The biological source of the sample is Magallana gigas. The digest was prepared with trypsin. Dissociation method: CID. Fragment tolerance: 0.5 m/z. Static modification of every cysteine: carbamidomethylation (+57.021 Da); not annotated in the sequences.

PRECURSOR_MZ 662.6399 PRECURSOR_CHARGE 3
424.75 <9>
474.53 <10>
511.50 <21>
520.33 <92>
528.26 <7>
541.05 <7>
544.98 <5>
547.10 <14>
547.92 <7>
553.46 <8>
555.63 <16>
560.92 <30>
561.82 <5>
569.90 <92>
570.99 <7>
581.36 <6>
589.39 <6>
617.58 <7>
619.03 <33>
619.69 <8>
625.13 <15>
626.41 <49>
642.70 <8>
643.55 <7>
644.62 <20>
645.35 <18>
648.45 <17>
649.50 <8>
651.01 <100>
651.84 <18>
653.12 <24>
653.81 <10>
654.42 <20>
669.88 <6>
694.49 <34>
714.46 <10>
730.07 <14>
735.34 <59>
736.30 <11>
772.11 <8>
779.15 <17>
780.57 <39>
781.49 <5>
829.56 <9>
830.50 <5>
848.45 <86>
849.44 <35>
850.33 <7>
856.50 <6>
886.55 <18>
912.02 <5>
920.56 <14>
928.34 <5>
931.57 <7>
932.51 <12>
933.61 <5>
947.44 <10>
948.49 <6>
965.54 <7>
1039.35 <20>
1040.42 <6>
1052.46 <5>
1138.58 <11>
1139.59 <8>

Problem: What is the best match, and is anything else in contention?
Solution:
1. [Acetyl]-ATNTETHNQVLSDEEQK, 0.99

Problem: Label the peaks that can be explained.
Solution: 424.75 [y(7)++] | 474.53 [y(8)++] | 520.33 [b(9)++] | 553.46 [y(14)+++] | 560.92 [b(10)-H2O++] | 569.90 [b(10)++] | 625.13 [y(16)+++] | 626.41 [b(11)++] | 648.45 [y(5)+] | 649.50 [y(5)+ 13C] | 669.88 [b(12)++] | 714.46 [y(12)++] | 735.34 [y(6)+] | 736.30 [y(6)+ 13C] | 779.15 [y(13)++] | 829.56 [y(14)++] | 848.45 [y(7)+] | 849.44 [y(7)+ 13C] | 856.50 [b(15)++] | 886.55 [y(15)++] | 920.56 [b(16)++] | 947.44 [y(8)+] | 948.49 [y(8)+ 13C] | 1039.35 [b(9)+] | 1040.42 [b(9)+ 13C] | 1138.58 [b(10)+] | 1139.59 [b(10)+ 13C]

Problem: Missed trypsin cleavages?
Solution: Zero missed sites.

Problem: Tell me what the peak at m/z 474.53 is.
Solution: m/z 474.53 is assigned as y(8)++, that is, the last 8 residues (VLSDEEQK), charge 2+.

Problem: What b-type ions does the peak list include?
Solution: b9, b10, b11, b12, b15 and b16.

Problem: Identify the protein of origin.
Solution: HSac2 domain-containing protein (CGI_10014127, K1PH90), residues 2 to 18.